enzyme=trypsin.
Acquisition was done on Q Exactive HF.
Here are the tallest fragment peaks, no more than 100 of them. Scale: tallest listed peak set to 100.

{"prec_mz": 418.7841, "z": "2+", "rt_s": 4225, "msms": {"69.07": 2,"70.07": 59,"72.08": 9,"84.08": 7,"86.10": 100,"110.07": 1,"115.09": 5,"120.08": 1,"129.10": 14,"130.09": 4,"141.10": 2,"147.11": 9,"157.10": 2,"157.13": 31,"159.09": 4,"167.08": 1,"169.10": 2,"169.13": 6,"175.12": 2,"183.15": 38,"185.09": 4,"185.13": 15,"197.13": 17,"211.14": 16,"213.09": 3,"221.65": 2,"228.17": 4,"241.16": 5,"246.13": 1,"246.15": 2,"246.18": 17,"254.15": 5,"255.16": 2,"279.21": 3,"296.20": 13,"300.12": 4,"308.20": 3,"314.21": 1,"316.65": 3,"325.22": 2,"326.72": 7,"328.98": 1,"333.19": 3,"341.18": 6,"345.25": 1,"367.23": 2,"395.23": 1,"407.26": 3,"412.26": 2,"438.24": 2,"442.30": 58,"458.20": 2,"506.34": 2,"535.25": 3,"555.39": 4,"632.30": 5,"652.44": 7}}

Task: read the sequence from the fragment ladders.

Precursor m/z = 418.7841, charge = 2+, neutral mass = 835.554 Da.

Here is the y series, read from the C-terminus and starting from water plus a proton (19.018):
y1 147.11: +128.09 = K
y2 246.18: +99.07 = V
y3 345.25: +99.07 = V
y4 442.30: +97.05 = P
y5 555.39: +113.09 = L/I
y6 652.44: +97.05 = P
Taking the last y ion from MH+ leaves 184.12 = a gap that could be A + L/I

That gives [gap 184.12]PLPVVK; these steps do not settle the rest. Any L could be I.

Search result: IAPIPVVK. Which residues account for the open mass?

184.12 Da is IA, whose residues add up to 184.121.
Calculated mass 835.553 Da; observed 835.554 Da.

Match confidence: very high, 99%
Peak assignments: Imm-P (70.07) | Imm-V (72.08) | Imm-K-NH3 (84.08) | Imm-L/I (86.10) | y1-H2O (129.10) | y1-NH3 (130.09) | internal AP-CO (141.10) | y1 (147.11) | a2 (157.13) | internal AP (169.10) | internal PV-CO (169.13) | internal PI-CO (183.15) | b2 (185.13) | internal PV (197.13) | internal PI (211.14) | y4²⁺ (221.65) | y2-H2O (228.17) | y2 (246.18) | internal PVV (296.20) | internal PIP (308.20) | y6²⁺ (326.72) | y3 (345.25) | internal PIPV (407.26) | y4 (442.30) | internal PIPVV (506.34) | y5 (555.39) | y6 (652.44)